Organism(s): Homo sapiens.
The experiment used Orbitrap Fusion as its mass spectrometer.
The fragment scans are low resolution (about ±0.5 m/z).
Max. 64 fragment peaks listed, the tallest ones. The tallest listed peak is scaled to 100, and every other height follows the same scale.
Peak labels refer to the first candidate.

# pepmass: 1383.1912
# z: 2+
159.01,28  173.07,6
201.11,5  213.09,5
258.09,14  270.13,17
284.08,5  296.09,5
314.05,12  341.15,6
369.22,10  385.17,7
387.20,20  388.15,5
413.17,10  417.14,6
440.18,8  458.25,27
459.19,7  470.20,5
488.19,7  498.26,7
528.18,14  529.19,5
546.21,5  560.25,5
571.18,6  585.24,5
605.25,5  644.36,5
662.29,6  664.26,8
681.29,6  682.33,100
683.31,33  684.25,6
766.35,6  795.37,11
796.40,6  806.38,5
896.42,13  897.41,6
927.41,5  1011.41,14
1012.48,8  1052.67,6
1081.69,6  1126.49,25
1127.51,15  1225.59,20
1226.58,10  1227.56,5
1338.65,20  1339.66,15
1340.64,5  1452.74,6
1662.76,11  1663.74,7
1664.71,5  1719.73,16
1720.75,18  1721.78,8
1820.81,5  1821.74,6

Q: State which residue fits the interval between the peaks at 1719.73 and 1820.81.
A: A gap of 101.08 fits threonine (T), residue mass 101.05.

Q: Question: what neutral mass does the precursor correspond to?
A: 2764.368 Da, from (m/z − 1.00728) × 2.

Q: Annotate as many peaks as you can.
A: 270.13: y2; 369.22: y3; 498.26: y4; 585.24: y5; 682.33: y6; 795.37: y7; 896.42: y8; 1011.41: y9; 1126.49: y10; 1225.59: y11; 1338.65: y12; 1662.76: y15; 1719.73: y16; 1820.81: y17; 1052.67: y20^2; 201.11: b2; 387.20: b3; 458.25: b4; 605.25: b5; 662.29: b6; 664.26: y6-18; 440.18: b4-18; 644.36: b6-18; 927.41: b9-18; 173.07: a2; 159.01: imm(W); 388.15: b3 iso1; 459.19: b4 iso1; 683.31: y6 iso1; 796.40: y7 iso1; 897.41: y8 iso1; 1012.48: y9 iso1; 1127.51: y10 iso1; 1226.58: y11 iso1; 1663.74: y15 iso1; 1720.75: y16 iso1; 1821.74: y17 iso1

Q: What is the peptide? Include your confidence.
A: SIWAFGPDATGPNILVDDTLPSEVDK(+8.01)
Probability correct: 99%

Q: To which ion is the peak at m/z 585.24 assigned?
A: The peak at m/z 585.24 is y5: the last 5 residues (SEVDK), charge 1+.

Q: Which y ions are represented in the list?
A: y2, y3, y4, y5, y6, y7, y8, y9, y10, y11, y12, y15, y16, y17 and y20.